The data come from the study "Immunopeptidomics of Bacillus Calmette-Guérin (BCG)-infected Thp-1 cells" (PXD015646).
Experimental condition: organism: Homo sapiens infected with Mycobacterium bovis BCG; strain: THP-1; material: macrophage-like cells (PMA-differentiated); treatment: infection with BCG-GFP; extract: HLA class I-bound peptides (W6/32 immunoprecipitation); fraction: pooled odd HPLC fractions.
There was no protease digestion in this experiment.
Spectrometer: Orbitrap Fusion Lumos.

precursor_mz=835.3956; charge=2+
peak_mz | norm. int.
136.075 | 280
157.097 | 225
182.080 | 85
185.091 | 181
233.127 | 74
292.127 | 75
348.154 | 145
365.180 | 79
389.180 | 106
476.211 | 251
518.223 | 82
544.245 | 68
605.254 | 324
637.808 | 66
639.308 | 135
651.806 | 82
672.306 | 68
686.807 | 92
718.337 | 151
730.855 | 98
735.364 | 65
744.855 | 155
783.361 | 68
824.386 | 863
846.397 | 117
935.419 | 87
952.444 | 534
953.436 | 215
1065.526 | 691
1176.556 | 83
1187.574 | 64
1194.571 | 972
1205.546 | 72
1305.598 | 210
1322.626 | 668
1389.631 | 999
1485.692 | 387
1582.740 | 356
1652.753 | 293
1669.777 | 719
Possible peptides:
1) SPYQELQGQRSDVY, very high
Mods: none; Calculated monoisotopic mass: 1668.7744 Da; Precursor error: +1.4 ppm; Matched intensity: 89%; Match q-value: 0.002; From protein: TYRO protein tyrosine kinase-binding protein (TYROBP, O43914); Observed mass: 1668.777 Da; Order not fixed by the main ion series: G8-Q9
Assigned peaks:
Y immonium: 136.075
a_2: 157.097
y_1: 182.080
b_2: 185.091
int. YQ: 292.127
b_3: 348.154
int. PYQ: 389.180
b_4: 476.211
int. PYQE: 518.223
b_5: 605.254
b_11²⁺: 637.808
y_5: 639.308
b_12-NH3²⁺: 686.807
b_6: 718.337
b_13²⁺: 744.855
y_13-NH3²⁺: 783.361
y_7: 824.386
b_7: 846.397
y_8-NH3: 935.419
y_8: 952.444
y_9: 1065.526
y_10-H2O: 1176.556
b_10: 1187.574
y_10: 1194.571
y_11-NH3: 1305.598
y_11: 1322.626
b_12: 1389.631
y_12: 1485.692
y_13: 1582.740
precursor: 1669.777